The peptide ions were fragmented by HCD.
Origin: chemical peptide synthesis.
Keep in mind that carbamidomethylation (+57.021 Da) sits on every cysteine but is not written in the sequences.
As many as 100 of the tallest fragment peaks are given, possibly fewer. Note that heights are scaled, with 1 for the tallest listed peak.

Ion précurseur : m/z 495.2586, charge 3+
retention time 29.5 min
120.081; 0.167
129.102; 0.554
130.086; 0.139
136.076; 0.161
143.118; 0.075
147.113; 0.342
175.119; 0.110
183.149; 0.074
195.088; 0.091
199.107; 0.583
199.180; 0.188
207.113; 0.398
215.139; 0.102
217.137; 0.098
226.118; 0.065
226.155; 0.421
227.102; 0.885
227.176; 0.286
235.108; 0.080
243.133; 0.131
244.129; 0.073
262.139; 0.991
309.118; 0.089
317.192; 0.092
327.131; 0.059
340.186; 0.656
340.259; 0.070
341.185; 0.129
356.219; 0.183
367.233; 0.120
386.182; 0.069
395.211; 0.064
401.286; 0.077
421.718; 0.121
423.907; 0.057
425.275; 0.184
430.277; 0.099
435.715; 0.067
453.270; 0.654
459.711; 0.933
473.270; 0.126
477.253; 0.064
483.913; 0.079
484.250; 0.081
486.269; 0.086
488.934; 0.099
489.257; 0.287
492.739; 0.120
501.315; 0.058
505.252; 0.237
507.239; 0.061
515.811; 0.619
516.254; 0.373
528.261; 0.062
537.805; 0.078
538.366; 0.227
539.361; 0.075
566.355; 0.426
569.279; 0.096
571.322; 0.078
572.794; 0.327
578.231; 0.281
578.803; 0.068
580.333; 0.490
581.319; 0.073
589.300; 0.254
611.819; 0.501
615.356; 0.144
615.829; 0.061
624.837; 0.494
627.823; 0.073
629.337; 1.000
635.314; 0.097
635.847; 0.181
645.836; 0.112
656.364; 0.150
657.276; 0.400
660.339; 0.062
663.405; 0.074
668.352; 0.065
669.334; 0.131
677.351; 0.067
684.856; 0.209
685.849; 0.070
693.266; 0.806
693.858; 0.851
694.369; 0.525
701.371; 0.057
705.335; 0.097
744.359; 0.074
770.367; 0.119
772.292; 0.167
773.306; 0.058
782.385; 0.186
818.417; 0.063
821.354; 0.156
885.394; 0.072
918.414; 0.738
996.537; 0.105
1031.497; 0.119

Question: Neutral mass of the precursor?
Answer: The calculation (m/z − 1.00728) × 3 returns 1482.754 Da.

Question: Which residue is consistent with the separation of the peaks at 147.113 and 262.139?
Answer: Observed 115.026, residue mass 115.027, matched to aspartate (D).

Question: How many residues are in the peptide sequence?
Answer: 13 residues long.

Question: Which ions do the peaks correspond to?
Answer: 147.113: y1, 262.139: y2, 693.266: y6, 821.354: y7, 918.414: y8, 459.711: y8^2, 1031.497: y9, 516.254: y9^2, 572.794: y10^2, 629.337: y11^2, 693.858: y12^2, 227.102: b2, 340.186: b3, 453.270: b4, 566.355: b5, 663.405: b6, 611.819: b11^2, 669.334: b12^2, 129.102: y1-H2O, 130.086: y1-NH3, 244.129: y2-H2O, 684.856: y12-H2O^2, 199.107: a2, 425.275: a4, 489.257: prec-H2O^3, 199.180: internal LL-CO, 215.139: internal EL-CO, 226.155: internal PK, 227.176: internal LL, 243.133: internal EL, 340.259: internal LLL, 356.219: internal ELL

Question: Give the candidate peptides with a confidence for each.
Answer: {"PELLLPKDNSDDK": "99%"}

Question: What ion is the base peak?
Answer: That's y11^2 at m/z 629.337, in other words the last 11 residues (LLLPKDNSDDK), charge 2+.